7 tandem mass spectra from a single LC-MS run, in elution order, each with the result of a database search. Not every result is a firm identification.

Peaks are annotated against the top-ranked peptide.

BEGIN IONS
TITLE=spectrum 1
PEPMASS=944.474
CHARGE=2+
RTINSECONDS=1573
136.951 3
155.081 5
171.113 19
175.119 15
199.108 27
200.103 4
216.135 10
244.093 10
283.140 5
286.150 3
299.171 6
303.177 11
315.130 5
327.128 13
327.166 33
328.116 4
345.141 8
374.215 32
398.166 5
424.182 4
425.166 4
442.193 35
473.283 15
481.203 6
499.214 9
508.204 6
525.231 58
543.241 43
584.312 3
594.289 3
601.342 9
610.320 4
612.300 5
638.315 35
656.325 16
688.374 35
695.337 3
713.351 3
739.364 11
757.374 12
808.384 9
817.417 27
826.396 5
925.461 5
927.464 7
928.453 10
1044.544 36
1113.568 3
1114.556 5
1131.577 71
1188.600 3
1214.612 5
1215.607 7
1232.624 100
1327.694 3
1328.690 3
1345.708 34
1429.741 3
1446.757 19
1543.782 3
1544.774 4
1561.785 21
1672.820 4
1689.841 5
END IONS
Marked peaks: 175.119 (y1 +R), 303.177 (y2 +Q), 374.215 (y3 +A), 473.283 (y4 +V), 601.342 (y5 +Q), 688.374 (y6 +S), 817.417 (y7 +E), 1044.544 (y9 +VQ), 1131.577 (y10 +S), 1232.624 (y11 +T), 1345.708 (y12 +L), 1446.757 (y13 +T), 1561.785 (y14 +D), 1689.841 (y15 +Q), 199.108 (b2 +[Delta:H(2)C(2)]-TA), 327.166 (b3 +Q), 442.193 (b4 +D), 543.241 (b5 +T), 656.325 (b6 +L), 757.374 (b7 +T), 286.150 (y2-NH3), 584.312 (y5-NH3), 927.464 (y8-H2O), 928.453 (y8-NH3), 1113.568 (y10-H2O), 1114.556 (y10-NH3), 1214.612 (y11-H2O), 1215.607 (y11-NH3), 1327.694 (y12-H2O), 1328.690 (y12-NH3), 1429.741 (y13-NH3), 1543.782 (y14-H2O), 1672.820 (y15-NH3), 424.182 (b4-H2O), 425.166 (b4-NH3), 525.231 (b5-H2O), 638.315 (b6-H2O), 739.364 (b7-H2O), 826.396 (b8-H2O), 925.461 (b9-H2O), 171.113 (a2), 299.171 (a3), 200.103 (internal AQ), 244.093 (internal QD), 315.130 (internal AQD), 327.128 (internal QDT-H2O), 345.141 (internal QDT), 1544.774 (y14-H2O isotope)
Peptide candidates: {"[Delta:H(2)C(2)]-TAQDTLTSVQESQVAQR": "likely, 80%", "anything else": "long shot, 20%"}
Observed mass: 1886.933 Da

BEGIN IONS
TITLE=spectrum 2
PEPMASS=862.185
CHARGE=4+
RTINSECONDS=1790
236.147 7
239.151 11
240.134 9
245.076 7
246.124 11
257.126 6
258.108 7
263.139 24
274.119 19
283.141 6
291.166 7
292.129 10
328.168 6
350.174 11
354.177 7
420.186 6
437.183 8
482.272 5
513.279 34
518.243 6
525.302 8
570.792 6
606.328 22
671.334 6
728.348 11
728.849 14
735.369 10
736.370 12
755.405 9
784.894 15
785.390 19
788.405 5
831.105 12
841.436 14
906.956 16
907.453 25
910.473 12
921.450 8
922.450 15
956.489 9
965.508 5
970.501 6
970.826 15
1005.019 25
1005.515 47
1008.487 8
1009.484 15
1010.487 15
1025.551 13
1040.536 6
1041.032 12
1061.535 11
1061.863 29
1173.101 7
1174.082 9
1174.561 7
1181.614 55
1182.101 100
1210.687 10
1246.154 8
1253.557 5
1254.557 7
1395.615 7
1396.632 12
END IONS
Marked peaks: 755.405 (y7), 1025.551 (y9 +NR), 513.279 (y9++), 570.792 (y10++ +N[Deamidated]), 671.334 (y12++ +SN), 728.348 (y13++ +N), 784.894 (y14++ +I), 841.436 (y15++ +I), 906.956 (y16++ +M), 956.489 (y17++ +V), 1005.019 (y18++ +P), 1040.536 (y19++ +A), 1181.614 (y22++ +PGQ), 970.501 (y26+++), 1061.535 (y28+++ +SW), 263.139 (b2 +YV), 350.174 (b3 +S), 518.243 (b4-H2O), 257.126 (internal GQA), 283.141 (internal PGQ), 328.168 (internal PVM), 354.177 (internal PGQA), 420.186 (internal YQQ), 437.183 (internal SWY), 482.272 (internal QQKP), 728.849 (y13++ isotope), 785.390 (y14++ isotope), 907.453 (y16++ isotope), 1005.515 (y18++ isotope), 1041.032 (y19++ isotope), 1061.863 (y28+++ isotope)
Peptide candidates: {"YVSWYQQKPGQAPVMIINSNN[Deamidated]NRPSGIPER isolated at M+1": "toss-up, 55%", "anything else": "toss-up, 45%"}
Observed mass: 3444.711 Da (M+1 peak)

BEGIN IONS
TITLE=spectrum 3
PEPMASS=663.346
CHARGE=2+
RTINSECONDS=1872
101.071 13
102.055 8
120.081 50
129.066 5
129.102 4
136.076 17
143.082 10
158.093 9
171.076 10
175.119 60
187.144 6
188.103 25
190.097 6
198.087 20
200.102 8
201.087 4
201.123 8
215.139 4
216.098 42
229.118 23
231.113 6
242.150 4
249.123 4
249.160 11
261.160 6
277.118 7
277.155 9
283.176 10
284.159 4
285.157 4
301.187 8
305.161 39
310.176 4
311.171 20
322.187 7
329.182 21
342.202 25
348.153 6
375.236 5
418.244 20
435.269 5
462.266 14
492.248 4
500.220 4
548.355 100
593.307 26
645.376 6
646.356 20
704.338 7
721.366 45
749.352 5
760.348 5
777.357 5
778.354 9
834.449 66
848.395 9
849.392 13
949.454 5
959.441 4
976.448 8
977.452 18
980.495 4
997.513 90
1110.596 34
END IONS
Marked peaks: 462.266 (y4), 593.307 (y5 +M), 721.366 (y6 +Q), 834.449 (y7 +L), 997.513 (y8 +Y), 1110.596 (y9 +L), 216.098 (b2 +NT), 329.182 (b3 +L), 492.248 (b4 +Y), 129.102 (y1-H2O), 704.338 (y6-NH3), 980.495 (y8-NH3), 198.087 (b2-H2O), 311.171 (b3-H2O), 188.103 (a2), 301.187 (a3), 187.144 (internal TL-CO), 201.123 (internal SL), 215.139 (internal TL), 277.155 (internal LY), 101.071 (Imm-Q), 136.076 (Imm-Y)
Peptide candidates: {"NTLYLQMN[Deamidated]SLK": "very likely, 85%", "anything else": "long shot, 15%"}
Matched intensity: 46%
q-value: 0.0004
Protein: Ig-like domain-containing protein (A0A452T3U3)
Observed mass: 1324.677 Da
Stretches of unproven order: N1-T2, N8-K11

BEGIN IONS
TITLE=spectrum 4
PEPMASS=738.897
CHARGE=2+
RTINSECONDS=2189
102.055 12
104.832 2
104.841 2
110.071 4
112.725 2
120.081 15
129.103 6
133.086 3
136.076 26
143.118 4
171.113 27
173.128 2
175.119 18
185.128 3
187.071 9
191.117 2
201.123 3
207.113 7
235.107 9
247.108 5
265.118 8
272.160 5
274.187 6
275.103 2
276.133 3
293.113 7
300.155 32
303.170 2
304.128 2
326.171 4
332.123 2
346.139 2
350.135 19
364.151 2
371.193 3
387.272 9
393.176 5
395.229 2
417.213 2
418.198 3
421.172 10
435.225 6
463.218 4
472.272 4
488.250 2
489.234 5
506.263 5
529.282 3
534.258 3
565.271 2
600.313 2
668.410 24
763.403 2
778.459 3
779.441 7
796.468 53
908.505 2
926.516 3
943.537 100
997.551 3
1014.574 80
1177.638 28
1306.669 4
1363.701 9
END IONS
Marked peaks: 175.119 (y1 +R), 274.187 (y2 +V), 387.272 (y3 +L), 668.410 (y6 +N[Ammonia-loss]AL), 796.468 (y7 +Q), 943.537 (y8 +F), 472.272 (y8++), 1014.574 (y9 +A), 1177.638 (y10 +Y), 1306.669 (y11 +E), 1363.701 (y12 +G), 171.113 (b2 +LG), 300.155 (b3 +E), 463.218 (b4 +Y), 534.258 (b5 +A), 779.441 (y7-NH3), 926.516 (y8-NH3), 997.551 (y9-NH3), 143.118 (a2), 272.160 (a3), 435.225 (a4), 506.263 (a5), 185.128 (internal AL), 187.071 (internal GE), 207.113 (internal YA-CO), 235.107 (internal YA), 265.118 (internal EY-CO), 275.103 (internal EY-H2O), 276.133 (internal FQ), 293.113 (internal EY), 332.123 (internal GEY-H2O), 346.139 (internal EYA-H2O), 350.135 (internal GEY), 364.151 (internal EYA), 395.229 (internal N[Ammonia-loss]ALL), 421.172 (internal GEYA), 102.055 (Imm-E), 120.081 (Imm-F), 136.076 (Imm-Y)
Peptide candidates: {"LGEYAFQN[Ammonia-loss]ALLVR": "likely, 70%", "anything else": "long shot, 30%"}
Observed mass: 1475.779 Da

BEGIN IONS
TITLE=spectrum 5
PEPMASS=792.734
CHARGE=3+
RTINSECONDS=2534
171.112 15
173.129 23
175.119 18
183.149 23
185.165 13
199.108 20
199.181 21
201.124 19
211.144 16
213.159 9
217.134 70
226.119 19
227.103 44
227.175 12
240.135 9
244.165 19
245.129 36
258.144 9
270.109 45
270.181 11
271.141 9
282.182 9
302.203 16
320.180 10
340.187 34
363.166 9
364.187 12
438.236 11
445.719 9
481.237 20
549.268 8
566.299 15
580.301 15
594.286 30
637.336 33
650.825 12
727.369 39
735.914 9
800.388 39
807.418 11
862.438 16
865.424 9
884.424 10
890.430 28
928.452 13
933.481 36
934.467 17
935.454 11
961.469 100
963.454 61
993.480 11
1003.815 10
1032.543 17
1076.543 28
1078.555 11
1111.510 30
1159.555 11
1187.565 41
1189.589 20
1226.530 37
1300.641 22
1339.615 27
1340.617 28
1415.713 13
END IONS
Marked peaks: 438.236 (y3 +QYK), 566.299 (y4 +Q), 637.336 (y5 +A), 800.388 (y6 +Y), 963.454 (y7 +Y), 1076.543 (y8 +L), 1415.713 (y11 +PEL), 320.180 (b2 +[Delta:H(2)C(2)]-RH), 580.301 (b4 +PY), 727.369 (b5 +F), 364.187 (b5++), 890.430 (b6 +Y), 445.719 (b6++), 961.469 (b7 +A), 481.237 (b7++), 1187.565 (b9 +PE), 594.286 (b9++), 1300.641 (b10 +L), 650.825 (b10++), 549.268 (y4-NH3), 862.438 (a6), 340.187 (internal PEL), 363.166 (internal YAQ)
Peptide candidates: {"[Delta:H(2)C(2)]-RHPYFYAPELLYYAQQYK": "likely, 80%", "anything else": "long shot, 20%"}
Observed mass: 2375.180 Da

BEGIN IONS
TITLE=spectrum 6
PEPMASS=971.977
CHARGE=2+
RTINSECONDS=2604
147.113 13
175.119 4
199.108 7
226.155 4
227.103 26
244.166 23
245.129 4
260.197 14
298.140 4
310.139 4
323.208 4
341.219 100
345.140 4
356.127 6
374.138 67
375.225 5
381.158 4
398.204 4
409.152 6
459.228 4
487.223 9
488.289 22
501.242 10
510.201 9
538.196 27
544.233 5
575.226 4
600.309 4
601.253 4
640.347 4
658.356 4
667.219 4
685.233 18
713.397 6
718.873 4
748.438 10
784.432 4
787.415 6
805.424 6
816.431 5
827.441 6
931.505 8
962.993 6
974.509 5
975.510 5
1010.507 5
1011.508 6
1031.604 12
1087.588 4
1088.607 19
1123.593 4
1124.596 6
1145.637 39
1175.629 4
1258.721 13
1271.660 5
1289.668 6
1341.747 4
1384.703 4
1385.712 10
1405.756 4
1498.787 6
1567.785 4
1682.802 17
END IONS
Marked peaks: 147.113 (y1 +K), 244.166 (y2 +P), 341.219 (y3 +P), 488.289 (y4 +F), 748.438 (y6 +FI), 1088.607 (y10), 1145.637 (y11 +G), 1258.721 (y12 +L), 1405.756 (y13 +M[Oxidation]), 816.431 (y15++ +PE), 409.152 (b4), 538.196 (b5 +E), 685.233 (b6 +M[Oxidation]), 226.155 (y2-H2O), 323.208 (y3-H2O), 784.432 (y15-CH4SO++), 667.219 (b6-H2O), 381.158 (a4), 510.201 (a5), 199.108 (internal PE-CO), 227.103 (internal PE), 245.129 (internal FP), 298.140 (internal APE), 356.127 (internal PEM[Oxidation]-H2O), 374.138 (internal PEM[Oxidation]), 487.223 (internal PEM[Oxidation]L)
Peptide candidates: {"C[Pyro-carbamidomethyl]PAPEM[Oxidation]LGGPSVFIFPPK": "likely, 70%", "anything else": "long shot, 30%"}
Observed mass: 1941.939 Da

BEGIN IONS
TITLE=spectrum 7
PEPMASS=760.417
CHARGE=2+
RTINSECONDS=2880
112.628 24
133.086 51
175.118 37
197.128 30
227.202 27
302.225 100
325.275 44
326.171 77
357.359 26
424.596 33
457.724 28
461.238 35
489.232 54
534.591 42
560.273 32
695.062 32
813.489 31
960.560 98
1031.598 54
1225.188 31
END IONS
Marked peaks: 175.118 (y1 +R), 813.489 (y7), 960.560 (y8 +F), 1031.598 (y9 +A), 197.128 (b2 +[Delta:H(2)C(2)]-LG), 326.171 (b3 +E), 489.232 (b4 +Y), 560.273 (b5 +A), 461.238 (a4)
Peptide candidates: {"[Delta:H(2)C(2)]-LGEYAFQNALLVR": "very likely, 90%"}
Matched intensity: 50%
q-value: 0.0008
Observed mass: 1518.819 Da
Stretches of unproven order: L1-G2, Q7-V12

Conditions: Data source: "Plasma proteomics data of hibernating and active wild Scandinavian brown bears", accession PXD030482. This one is from Ursus arctos arctos. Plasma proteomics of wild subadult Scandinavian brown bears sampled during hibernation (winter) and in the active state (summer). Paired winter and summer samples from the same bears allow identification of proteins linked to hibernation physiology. EDTA plasma denatured with deoxycholate, reduced, alkylated, 50K MWCO filtration, permeate trypsin digested, StageTip desalted; nanoLC (C18, 60 min gradient) Q Exactive HF, data-dependent top-20 HCD, positive mode. Sample conditions: material: blood plasma (EDTA); extract: 50K MWCO filter permeate. Digestion: trypsin. Fragmentation: HCD; instrument: Q Exactive HF.